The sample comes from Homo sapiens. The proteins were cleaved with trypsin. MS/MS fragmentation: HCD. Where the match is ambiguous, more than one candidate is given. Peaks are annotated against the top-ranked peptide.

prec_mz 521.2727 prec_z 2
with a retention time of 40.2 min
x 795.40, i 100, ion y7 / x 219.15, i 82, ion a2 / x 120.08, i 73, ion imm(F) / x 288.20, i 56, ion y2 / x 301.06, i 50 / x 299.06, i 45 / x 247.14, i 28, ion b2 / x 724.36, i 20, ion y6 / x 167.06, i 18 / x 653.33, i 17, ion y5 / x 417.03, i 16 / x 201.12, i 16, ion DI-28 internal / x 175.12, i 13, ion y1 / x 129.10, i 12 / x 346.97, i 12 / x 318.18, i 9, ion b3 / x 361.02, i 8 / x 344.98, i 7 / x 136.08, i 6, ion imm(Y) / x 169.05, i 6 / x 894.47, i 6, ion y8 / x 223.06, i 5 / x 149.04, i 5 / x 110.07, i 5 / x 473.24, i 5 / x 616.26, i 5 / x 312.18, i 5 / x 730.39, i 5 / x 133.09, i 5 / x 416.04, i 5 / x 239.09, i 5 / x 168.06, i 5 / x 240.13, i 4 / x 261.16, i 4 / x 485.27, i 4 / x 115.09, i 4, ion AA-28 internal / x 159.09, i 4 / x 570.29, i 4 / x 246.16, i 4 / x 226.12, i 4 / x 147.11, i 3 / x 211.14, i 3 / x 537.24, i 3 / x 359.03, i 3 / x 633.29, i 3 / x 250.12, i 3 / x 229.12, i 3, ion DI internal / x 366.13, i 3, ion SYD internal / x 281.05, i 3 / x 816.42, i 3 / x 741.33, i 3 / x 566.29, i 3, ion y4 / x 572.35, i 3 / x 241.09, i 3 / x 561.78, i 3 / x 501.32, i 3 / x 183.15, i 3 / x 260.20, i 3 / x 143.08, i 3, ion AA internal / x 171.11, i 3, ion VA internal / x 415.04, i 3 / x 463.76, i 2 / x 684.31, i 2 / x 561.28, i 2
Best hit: FVAASYDIR
P(correct): 0.99
Other possibilities: none
Modified residues: none | Theoretical neutral mass: 1040.5291 Da | Backbone bonds with an ion: 7 of 8 | Species: Homo sapiens | Neutral mass: 1040.531 Da | Order not shown by the fragments: Y6-D7